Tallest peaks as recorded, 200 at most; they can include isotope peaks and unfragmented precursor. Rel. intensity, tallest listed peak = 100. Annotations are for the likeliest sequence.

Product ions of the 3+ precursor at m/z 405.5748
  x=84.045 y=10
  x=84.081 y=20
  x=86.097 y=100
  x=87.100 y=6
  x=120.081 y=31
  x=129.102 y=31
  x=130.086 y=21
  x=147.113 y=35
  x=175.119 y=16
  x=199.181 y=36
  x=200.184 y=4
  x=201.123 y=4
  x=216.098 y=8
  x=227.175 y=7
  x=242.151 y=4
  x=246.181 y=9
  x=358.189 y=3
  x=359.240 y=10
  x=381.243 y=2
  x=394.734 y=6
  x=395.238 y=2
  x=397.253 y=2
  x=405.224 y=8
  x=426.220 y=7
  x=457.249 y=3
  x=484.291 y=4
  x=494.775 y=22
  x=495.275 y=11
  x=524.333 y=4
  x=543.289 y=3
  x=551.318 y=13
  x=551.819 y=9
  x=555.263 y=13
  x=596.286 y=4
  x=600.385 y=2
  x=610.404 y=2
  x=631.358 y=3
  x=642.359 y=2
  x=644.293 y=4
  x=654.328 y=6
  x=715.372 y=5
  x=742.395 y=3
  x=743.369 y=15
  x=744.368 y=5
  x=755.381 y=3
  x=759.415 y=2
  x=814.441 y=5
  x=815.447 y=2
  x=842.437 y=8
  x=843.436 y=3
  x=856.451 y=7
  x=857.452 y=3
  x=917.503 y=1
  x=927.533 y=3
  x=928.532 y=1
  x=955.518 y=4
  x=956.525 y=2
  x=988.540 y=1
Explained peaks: 147.113 y(1), 246.181 y(2), 394.734 y(7)++, 917.503 y(8), 988.540 y(9), 494.775 y(9)++, 551.318 y(10)++, 227.175 b(2), 129.102 y(1)-H2O, 130.086 y(1)-NH3, 199.181 a(2), 84.045 imm E-H2O, 84.081 imm K-NH3, 86.097 imm L/I, 87.100 imm L/I 13C, 200.184 a(2) 13C, 395.238 y(7)++ 13C, 495.275 y(9)++ 13C, 551.819 y(10)++ 13C
Likeliest peptide: LLAEARESVVK
Confidence in the match: firm
Not ruled out: none found
Mods: none
Theoretical neutral mass: 1213.7030 Da
Intensity explained: 61%
Cleavages seen: 6 of 10
Observed mass: 1213.703 Da
Residues whose order the peaks leave open: A5-V9
Probably co-isolated: ESVFTVEGGHR/3 at m/z 406.54, with 175.119 y(1), 426.220 y(4), 555.263 y(5), 654.328 y(6), 755.381 y(7)

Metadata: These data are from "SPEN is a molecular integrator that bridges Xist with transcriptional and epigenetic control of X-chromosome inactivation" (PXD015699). The material is from Mus musculus. Experimental condition: material: nuclear extract; extract: GFP-trap immunoprecipitate. Proteolysis was carried out with trypsin. Fragmentation: HCD; instrument: Q Exactive HF-X.